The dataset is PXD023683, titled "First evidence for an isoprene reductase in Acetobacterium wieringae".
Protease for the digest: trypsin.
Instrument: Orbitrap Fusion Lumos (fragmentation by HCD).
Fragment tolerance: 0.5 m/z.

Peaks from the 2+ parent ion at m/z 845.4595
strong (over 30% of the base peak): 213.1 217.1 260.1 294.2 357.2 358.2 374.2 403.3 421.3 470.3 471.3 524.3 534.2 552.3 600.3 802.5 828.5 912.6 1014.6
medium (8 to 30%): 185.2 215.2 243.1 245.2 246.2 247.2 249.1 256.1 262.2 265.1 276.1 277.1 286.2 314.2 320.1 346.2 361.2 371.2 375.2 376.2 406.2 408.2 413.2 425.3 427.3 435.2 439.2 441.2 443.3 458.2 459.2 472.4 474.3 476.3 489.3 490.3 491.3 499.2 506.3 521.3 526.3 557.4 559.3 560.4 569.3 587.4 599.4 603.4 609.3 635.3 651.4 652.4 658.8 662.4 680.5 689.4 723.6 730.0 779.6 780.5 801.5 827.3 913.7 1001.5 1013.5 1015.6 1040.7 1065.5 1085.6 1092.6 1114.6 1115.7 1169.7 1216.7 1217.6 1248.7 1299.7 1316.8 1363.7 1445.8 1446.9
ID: MIEFEKPVIEIVDK, confident
PTMs: none
Molecular formula: C78H128N16O23S
Calculated mass: 1688.9059 Da
Precursor mass error: -0.9 ppm
Backbone bonds with an ion: 9 of 13
Observed mass: 1688.904 Da
Stretches of unproven order: M1-I2, P7-I9, D13-K14
Marked peaks: 912.6 = y8, 217.1 = a2, 374.2 = b3, 245.2 = b2, 1040.7 = y9, 262.2 = y2, 361.2 = y3, 723.6 = y12++, 1216.7 = b10, 1316.8 = y11, 603.4 = y5, 1169.7 = y10, 913.7 = y8 13C, 474.3 = y4, 1445.8 = y12, 346.2 = a3, 1217.6 = b10 13C, 521.3 = b4